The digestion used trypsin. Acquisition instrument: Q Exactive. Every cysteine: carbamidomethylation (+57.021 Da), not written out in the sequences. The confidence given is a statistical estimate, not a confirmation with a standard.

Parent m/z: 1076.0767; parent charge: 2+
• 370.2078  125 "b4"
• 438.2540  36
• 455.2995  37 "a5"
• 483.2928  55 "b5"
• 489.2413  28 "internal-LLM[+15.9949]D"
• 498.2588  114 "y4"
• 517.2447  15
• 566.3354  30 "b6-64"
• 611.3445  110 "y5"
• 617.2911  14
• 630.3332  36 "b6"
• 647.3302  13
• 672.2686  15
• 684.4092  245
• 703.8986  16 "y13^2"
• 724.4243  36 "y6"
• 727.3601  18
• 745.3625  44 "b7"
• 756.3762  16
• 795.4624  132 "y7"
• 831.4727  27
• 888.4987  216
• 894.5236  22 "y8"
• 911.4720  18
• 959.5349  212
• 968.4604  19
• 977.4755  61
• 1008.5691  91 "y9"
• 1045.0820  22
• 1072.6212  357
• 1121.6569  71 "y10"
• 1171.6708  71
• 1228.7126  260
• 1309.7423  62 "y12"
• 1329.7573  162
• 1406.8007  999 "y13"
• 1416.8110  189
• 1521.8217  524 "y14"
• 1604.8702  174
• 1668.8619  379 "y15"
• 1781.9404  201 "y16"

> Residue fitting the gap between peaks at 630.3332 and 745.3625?
The step is 115.0293; aspartate (D) has residue mass 115.0269 and matches it.

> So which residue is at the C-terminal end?
K, lysine.

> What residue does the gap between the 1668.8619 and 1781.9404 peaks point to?
The gap is 113.0785, which matches leucine or isoleucine (L/I), residue mass 113.0841.

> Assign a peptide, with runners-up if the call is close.
GAQLLM[+15.9949]DPSTLNVAIISTYK (prob. 99%)
Likely interfering peptide: GLEECM[+15.9949]STGVLAGFPVVDVR, 2+, precursor 1076.53. Ions: y6 684.4092, y7 831.4727, y8 888.4987, y9 959.5349, y10 1072.6212, y12 1228.7126, y13 1329.7573